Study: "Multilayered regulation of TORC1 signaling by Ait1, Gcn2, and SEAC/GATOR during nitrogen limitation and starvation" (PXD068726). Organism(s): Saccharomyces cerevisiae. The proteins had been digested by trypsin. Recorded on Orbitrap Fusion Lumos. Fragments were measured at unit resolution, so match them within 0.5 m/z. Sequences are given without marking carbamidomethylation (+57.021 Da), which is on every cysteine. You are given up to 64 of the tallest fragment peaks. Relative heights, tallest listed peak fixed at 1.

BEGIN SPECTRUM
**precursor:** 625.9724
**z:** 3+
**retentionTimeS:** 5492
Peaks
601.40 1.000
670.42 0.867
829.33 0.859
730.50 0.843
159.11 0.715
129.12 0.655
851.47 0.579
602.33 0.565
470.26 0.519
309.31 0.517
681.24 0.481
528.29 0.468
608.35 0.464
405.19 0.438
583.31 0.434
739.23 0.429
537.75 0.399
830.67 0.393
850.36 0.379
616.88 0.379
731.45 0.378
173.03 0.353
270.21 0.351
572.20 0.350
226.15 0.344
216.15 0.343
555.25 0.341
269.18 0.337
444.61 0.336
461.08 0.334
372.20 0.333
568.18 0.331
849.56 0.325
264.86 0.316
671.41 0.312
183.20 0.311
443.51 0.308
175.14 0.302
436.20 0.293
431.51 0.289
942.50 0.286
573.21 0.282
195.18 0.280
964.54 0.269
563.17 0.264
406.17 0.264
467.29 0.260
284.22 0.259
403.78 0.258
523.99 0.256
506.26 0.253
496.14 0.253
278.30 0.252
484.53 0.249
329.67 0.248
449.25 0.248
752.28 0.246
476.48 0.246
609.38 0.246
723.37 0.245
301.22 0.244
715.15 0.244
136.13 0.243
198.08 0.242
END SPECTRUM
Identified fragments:
y1: 175.14
b2-H2O: 198.08
b2: 216.15
y5^2: 301.22
y3: 405.19
b5: 528.29
y5: 601.40
y12^2: 723.37
y6: 730.50
y6 isotope: 731.45
y7: 829.33
b15^2: 851.47
y8: 942.50
Putative peptide: NTQSPQT[+79.9663]PLVEPVTER, 0.75; alternatively NTQS[+79.9663]PQTPLVEPVTER, 0.20
These differ only in where the modification sits.
Species: Saccharomyces cerevisiae